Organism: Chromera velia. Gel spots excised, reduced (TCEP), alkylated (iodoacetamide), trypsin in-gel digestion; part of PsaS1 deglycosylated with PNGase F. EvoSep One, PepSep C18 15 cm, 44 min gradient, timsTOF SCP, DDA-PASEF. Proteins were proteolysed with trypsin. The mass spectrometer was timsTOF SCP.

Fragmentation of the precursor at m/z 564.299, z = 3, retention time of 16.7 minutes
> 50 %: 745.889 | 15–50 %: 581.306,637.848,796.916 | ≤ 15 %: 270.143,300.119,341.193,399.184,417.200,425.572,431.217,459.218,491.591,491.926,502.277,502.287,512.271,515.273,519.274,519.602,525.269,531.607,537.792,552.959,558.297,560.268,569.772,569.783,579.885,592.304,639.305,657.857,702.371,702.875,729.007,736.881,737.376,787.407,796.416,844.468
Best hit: VTSELSTTQRLWNR (prob. 0.90)
Modifications: none; Chemical formula: C72H119N23O24; Monoisotopic mass: 1689.8798 Da; Matched intensity: 62%; Backbone bonds with an ion: 6 of 13; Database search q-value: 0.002; Source protein: photosystem I (psaB, D9IXI4); Order not fixed by the main ion series: T7-R14
Assigned peaks: b3-H2O (270.143); b4-H2O (399.184); b4 (417.200); b5-H2O (512.271); y8^2 (537.792); precursor-H2O^3 (558.297); y9^2 (581.306); y10^2 (637.848); y11^2 (702.371); y12-H2O^2 (736.881); y12-NH3^2 (737.376); y12^2 (745.889); y13-H2O^2 (787.407); y13^2 (796.416); y13^2 isotope (796.916)